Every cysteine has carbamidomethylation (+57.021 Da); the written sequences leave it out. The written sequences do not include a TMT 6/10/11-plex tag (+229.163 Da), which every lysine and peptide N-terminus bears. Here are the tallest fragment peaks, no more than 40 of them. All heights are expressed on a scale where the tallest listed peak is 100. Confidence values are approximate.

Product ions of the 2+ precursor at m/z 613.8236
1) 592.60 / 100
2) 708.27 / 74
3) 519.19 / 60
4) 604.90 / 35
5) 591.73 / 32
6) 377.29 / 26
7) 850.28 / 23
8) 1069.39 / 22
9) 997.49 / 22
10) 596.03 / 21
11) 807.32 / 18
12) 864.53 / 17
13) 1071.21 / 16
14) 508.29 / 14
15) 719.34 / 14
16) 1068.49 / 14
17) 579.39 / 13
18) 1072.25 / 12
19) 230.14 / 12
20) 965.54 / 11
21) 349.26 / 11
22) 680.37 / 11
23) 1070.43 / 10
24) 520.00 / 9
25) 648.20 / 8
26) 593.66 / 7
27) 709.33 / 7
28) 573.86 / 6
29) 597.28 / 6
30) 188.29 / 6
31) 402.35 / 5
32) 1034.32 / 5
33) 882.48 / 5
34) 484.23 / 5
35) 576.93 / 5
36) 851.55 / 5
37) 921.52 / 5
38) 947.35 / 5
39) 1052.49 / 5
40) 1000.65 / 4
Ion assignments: 519.19 (y5) | 648.20 (y6) | 719.34 (y7) | 850.28 (y8) | 377.29 (b1) | 508.29 (b2) | 579.39 (b3) | 708.27 (b4) | 807.32 (b5) | 864.53 (b6) | 965.54 (b7) | 1052.49 (b8) | 402.35 (y4-H2O) | 947.35 (b7-H2O) | 1034.32 (b8-H2O) | 349.26 (a1) | 680.37 (a4) | 604.90 (p-H2O²⁺) | 520.00 (y5 13C) | 709.33 (b4 13C)
What it could be:
- FMAEVGTSR	0.99
Modified residues: only the fixed ones
Formula: C50[13C]4H88N13[15N]O16S
Monoisotopic mass: 1225.6328 Da
Precursor mass error: -0.1 ppm
Cleavages seen: 8 of 8

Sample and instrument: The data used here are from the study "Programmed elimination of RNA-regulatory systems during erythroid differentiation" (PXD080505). Species listed for the study: Homo sapiens and Mus musculus. Conditions of this sample: material: sorted blood reticulocytes; method: TMT multiplexed, SPS-MS3 with FAIMS; fraction: BPRP fraction 08. Digestion protease: trypsin. Frag. method: CID. Fragments were measured at unit resolution, so match them within 0.5 m/z.